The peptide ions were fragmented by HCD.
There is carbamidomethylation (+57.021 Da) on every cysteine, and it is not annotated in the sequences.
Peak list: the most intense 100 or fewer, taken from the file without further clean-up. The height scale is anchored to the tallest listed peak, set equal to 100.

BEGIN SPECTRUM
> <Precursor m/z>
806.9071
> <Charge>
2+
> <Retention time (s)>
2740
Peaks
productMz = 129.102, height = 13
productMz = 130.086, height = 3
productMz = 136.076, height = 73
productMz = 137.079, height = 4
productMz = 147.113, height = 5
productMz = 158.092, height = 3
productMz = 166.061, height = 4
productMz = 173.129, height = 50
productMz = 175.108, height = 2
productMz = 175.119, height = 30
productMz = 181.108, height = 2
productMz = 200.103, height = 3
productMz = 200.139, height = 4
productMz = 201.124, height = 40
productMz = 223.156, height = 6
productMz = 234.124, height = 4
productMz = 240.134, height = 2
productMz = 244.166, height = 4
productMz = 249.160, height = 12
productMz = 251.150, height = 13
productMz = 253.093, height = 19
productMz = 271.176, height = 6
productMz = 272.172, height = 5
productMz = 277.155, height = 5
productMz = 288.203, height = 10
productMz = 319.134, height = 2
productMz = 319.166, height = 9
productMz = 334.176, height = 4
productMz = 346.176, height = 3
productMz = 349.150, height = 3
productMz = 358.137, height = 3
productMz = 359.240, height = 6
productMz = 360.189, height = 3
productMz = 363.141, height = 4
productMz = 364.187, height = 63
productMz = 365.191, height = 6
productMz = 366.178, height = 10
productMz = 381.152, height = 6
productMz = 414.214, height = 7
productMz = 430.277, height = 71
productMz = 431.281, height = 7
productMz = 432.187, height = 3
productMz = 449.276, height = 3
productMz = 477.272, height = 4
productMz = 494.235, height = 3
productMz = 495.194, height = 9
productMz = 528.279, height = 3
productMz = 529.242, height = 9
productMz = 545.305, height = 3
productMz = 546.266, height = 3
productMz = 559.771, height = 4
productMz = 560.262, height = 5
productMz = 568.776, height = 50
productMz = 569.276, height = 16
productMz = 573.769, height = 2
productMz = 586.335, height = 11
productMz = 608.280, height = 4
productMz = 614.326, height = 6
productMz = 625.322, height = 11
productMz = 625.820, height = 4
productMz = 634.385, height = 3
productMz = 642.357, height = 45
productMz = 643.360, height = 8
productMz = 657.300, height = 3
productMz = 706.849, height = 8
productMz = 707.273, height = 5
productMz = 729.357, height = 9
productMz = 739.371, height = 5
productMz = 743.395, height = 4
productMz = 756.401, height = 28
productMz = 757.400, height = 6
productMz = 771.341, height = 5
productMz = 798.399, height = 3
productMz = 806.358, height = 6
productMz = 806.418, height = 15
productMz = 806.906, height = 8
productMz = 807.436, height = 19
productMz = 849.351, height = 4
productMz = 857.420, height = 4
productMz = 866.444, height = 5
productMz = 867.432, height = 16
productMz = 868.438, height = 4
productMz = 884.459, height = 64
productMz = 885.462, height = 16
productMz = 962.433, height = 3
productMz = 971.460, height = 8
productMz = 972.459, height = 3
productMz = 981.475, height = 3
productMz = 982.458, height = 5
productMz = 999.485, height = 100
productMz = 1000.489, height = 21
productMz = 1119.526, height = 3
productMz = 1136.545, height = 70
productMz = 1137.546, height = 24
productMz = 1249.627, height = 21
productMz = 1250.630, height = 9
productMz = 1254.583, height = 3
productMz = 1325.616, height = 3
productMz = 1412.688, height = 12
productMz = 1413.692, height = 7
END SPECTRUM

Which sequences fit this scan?
  SIYLHDQNPDAALR: firm, 99%

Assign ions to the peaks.
y9 = 999.485; Y immonium = 136.076; y4 = 430.277; y10 = 1136.545; y8 = 884.459; b3 = 364.187; a2 = 173.129; y10²⁺ = 568.776; y6 = 642.357; b2 = 201.124; y1 = 175.119; y7 = 756.401; y10 13C = 1137.546; y9 13C = 1000.489; y11 = 1249.627; int(HD) = 253.093; y10²⁺ 13C = 569.276; y8 13C = 885.462; y8-NH3 = 867.432; int(LH) = 251.150; int(IY-CO) = 249.160; y12 = 1412.688; a5 = 586.335; y11²⁺ = 625.322; int(LHD) = 366.178; y2 = 288.203; b6 = 729.357; y11 13C = 1250.630; int(HDQN) = 495.194; int(YLHD) = 529.242; precursor²⁺ = 806.906; b8 = 971.460; y12²⁺ = 706.849; y6 13C = 643.360; int(YLH) = 414.214; y4 13C = 431.281; y12 13C = 1413.692; int(HDQ) = 381.152; b3 13C = 365.191; y3 = 359.240; int(LH-CO) = 223.156; y7 13C = 757.400; b5 = 614.326; y2-NH3 = 271.176; y10-NH3²⁺ = 560.262; int(IY) = 277.155; y7-NH3 = 739.371; y9-NH3 = 982.458; y8-H2O = 866.444; y11²⁺ 13C = 625.820; y10-H2O²⁺ = 559.771; b4 = 477.272; b7 = 857.420; y8-NH3 13C = 868.438; Y immonium 13C = 137.079; y5 = 545.305; y9-H2O = 981.475; y1-NH3 = 158.092; int(DQN) = 358.137; b3-H2O = 346.176; y10-NH3 = 1119.526; b11 = 1254.583; int(LHDQ) = 494.235; b8 13C = 972.459; a4 = 449.276; y5-NH3 = 528.279; b12 = 1325.616; precursor-NH3²⁺ = 798.399

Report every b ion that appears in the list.
b2, b3, b4, b5, b6, b7, b8, b11 and b12.

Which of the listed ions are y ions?
y1, y2, y3, y4, y5, y6, y7, y8, y9, y10, y11 and y12.